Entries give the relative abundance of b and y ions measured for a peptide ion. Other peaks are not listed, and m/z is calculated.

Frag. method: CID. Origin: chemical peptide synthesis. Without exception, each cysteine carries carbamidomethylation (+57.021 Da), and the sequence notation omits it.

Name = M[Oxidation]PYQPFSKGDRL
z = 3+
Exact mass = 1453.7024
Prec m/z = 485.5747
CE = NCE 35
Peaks
    m/z 919.500 (I 5) "y8"
    m/z 675.378 (I 7) "y6"
    m/z 654.341 (I 52) "y11²⁺"
    m/z 605.814 (I 30) "y10²⁺"
    m/z 588.346 (I 5) "y5"
    m/z 536.217 (I 5) "b4"
    m/z 524.283 (I 9) "y9²⁺"
    m/z 460.251 (I 100) "y4"
    m/z 411.727 (I 2) "y7²⁺"
    m/z 408.159 (I 2) "b3"
    m/z 338.193 (I 2) "y6²⁺"
    m/z 288.203 (I 2) "y2"
    m/z 245.095 (I 5) "b2"

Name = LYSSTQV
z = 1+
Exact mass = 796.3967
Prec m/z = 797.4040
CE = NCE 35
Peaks
    m/z 684.320 (I 5) "y6"
    m/z 680.325 (I 100) "b6"
    m/z 552.266 (I 24) "b5"
    m/z 521.257 (I 27) "y5"
    m/z 451.219 (I 3) "b4"
    m/z 434.225 (I 7) "y4"
    m/z 364.187 (I 7) "b3"
    m/z 347.193 (I 12) "y3"
    m/z 277.155 (I 2) "b2"
    m/z 246.145 (I 5) "y2"

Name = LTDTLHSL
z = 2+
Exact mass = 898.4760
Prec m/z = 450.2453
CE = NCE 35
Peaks
    m/z 786.399 (I 19) "y7"
    m/z 768.389 (I 5) "b7"
    m/z 685.352 (I 100) "y6"
    m/z 681.357 (I 4) "b6"
    m/z 570.325 (I 13) "y5"
    m/z 544.298 (I 2) "b5"
    m/z 469.277 (I 6) "y4"
    m/z 431.214 (I 5) "b4"
    m/z 393.703 (I 8) "y7²⁺"
    m/z 384.698 (I 11) "b7²⁺"
    m/z 356.193 (I 10) "y3"
    m/z 330.166 (I 4) "b3"
    m/z 219.134 (I 4) "y2"
    m/z 215.139 (I 35) "b2"

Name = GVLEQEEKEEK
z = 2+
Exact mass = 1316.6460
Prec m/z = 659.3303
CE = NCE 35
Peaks
    m/z 1171.548 (I 22) "b10"
    m/z 1161.563 (I 14) "y9"
    m/z 1048.479 (I 30) "y8"
    m/z 1042.505 (I 39) "b9"
    m/z 919.437 (I 32) "y7"
    m/z 913.463 (I 5) "b8"
    m/z 791.378 (I 26) "y6"
    m/z 785.368 (I 9) "b7"
    m/z 662.336 (I 9) "y5"
    m/z 630.820 (I 3) "y10²⁺"
    m/z 581.285 (I 100) "y9²⁺"
    m/z 533.293 (I 22) "y4"
    m/z 527.282 (I 3) "b5"
    m/z 524.743 (I 16) "y8²⁺"
    m/z 460.222 (I 5) "y7²⁺"
    m/z 405.198 (I 7) "y3"
    m/z 399.224 (I 4) "b4"
    m/z 276.155 (I 14) "y2"
    m/z 270.181 (I 6) "b3"

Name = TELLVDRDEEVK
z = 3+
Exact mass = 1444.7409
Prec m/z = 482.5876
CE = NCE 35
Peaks
    m/z 672.854 (I 6) "y11²⁺"
    m/z 608.333 (I 100) "y10²⁺"
    m/z 551.791 (I 13) "y9²⁺"
    m/z 495.249 (I 9) "y8²⁺"
    m/z 457.266 (I 1) "b4"
    m/z 445.714 (I 2) "y7²⁺"
    m/z 344.182 (I 3) "b3"
    m/z 246.181 (I 4) "y2"
    m/z 231.098 (I 13) "b2"

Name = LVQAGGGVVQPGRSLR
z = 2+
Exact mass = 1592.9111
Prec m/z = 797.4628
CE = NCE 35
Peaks
    m/z 1419.807 (I 73) "b15"
    m/z 1381.766 (I 3) "y14"
    m/z 1306.723 (I 15) "b14"
    m/z 1253.707 (I 15) "y13"
    m/z 1219.691 (I 30) "b13"
    m/z 1182.670 (I 18) "y12"
    m/z 1125.649 (I 12) "y11"
    m/z 1068.627 (I 9) "y10"
    m/z 1063.589 (I 3) "b12"
    m/z 1011.606 (I 6) "y9"
    m/z 912.537 (I 21) "y8"
    m/z 909.515 (I 30) "b10"
    m/z 813.469 (I 9) "y7"
    m/z 781.457 (I 85) "b9"
    m/z 740.921 (I 42) "y15²⁺"
    m/z 710.407 (I 21) "b15²⁺"
    m/z 691.387 (I 100) "y14²⁺"
    m/z 685.410 (I 67) "y6"
    m/z 682.388 (I 94) "b8"
    m/z 653.865 (I 12) "b14²⁺"
    m/z 627.357 (I 45) "y13²⁺"
    m/z 610.349 (I 9) "b13²⁺"
    m/z 591.839 (I 24) "y12²⁺"
    m/z 588.358 (I 12) "y5"
    m/z 583.320 (I 18) "b7"
    m/z 563.328 (I 21) "y11²⁺"
    m/z 534.817 (I 15) "y10²⁺"
    m/z 531.336 (I 6) "y4"
    m/z 526.298 (I 15) "b6"
    m/z 506.307 (I 9) "y9²⁺"
    m/z 469.277 (I 9) "b5"
    m/z 456.772 (I 9) "y8²⁺"
    m/z 412.255 (I 12) "b4"
    m/z 375.235 (I 24) "y3"
    m/z 341.218 (I 24) "b3"
    m/z 288.203 (I 6) "y2"

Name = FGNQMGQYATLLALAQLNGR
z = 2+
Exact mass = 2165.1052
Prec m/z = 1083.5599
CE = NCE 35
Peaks
    m/z 1992.001 (I 1) "b19"
    m/z 1934.979 (I 4) "b18"
    m/z 1847.980 (I 1) "y17"
    m/z 1820.936 (I 8) "b17"
    m/z 1719.921 (I 18) "y16"
    m/z 1707.852 (I 8) "b16"
    m/z 1588.881 (I 48) "y15"
    m/z 1579.794 (I 21) "b15"
    m/z 1531.859 (I 12) "y14"
    m/z 1508.757 (I 29) "b14"
    m/z 1403.801 (I 54) "y13"
    m/z 1395.673 (I 29) "b13"
    m/z 1324.635 (I 29) "b12"
    m/z 1240.737 (I 61) "y12"
    m/z 1211.551 (I 19) "b11"
    m/z 1169.700 (I 60) "y11"
    m/z 1098.467 (I 2) "b10"
    m/z 1068.652 (I 34) "y10"
    m/z 997.420 (I 11) "b9"
    m/z 981.515 (I 18) "y18²⁺"
    m/z 955.568 (I 80) "y9"
    m/z 926.383 (I 10) "b8"
    m/z 924.493 (I 8) "y17²⁺"
    m/z 860.464 (I 2) "y16²⁺"
    m/z 842.484 (I 100) "y8"
    m/z 794.944 (I 6) "y15²⁺"
    m/z 771.447 (I 79) "y7"
    m/z 766.433 (I 1) "y14²⁺"
    m/z 763.319 (I 8) "b7"
    m/z 702.404 (I 2) "y13²⁺"
    m/z 658.363 (I 77) "y6"
    m/z 635.261 (I 2) "b6"
    m/z 587.326 (I 32) "y5"
    m/z 578.239 (I 6) "b5"
    m/z 459.267 (I 14) "y4"
    m/z 447.199 (I 5) "b4"
    m/z 346.183 (I 6) "y3"
    m/z 319.140 (I 1) "b3"

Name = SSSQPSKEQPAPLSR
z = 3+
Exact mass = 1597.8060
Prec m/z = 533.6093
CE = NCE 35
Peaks
    m/z 1127.533 (I 1) "b11"
    m/z 959.443 (I 17) "b9"
    m/z 831.384 (I 5) "b8"
    m/z 712.878 (I 22) "y13²⁺"
    m/z 702.342 (I 2) "b7"
    m/z 669.362 (I 5) "y12²⁺"
    m/z 640.378 (I 81) "y6"
    m/z 605.333 (I 100) "y11²⁺"
    m/z 574.247 (I 1) "b6"
    m/z 564.270 (I 42) "b11²⁺"
    m/z 556.807 (I 5) "y10²⁺"
    m/z 543.325 (I 6) "y5"
    m/z 513.291 (I 3) "y9²⁺"
    m/z 487.215 (I 2) "b5"
    m/z 480.225 (I 84) "b9²⁺"
    m/z 472.288 (I 97) "y4"
    m/z 449.243 (I 1) "y8²⁺"
    m/z 416.196 (I 4) "b8²⁺"
    m/z 390.162 (I 20) "b4"
    m/z 384.722 (I 4) "y7²⁺"
    m/z 375.235 (I 4) "y3"
    m/z 320.692 (I 30) "y6²⁺"
    m/z 262.103 (I 3) "b3"
    m/z 236.648 (I 7) "y4²⁺"
    m/z 175.071 (I 5) "b2"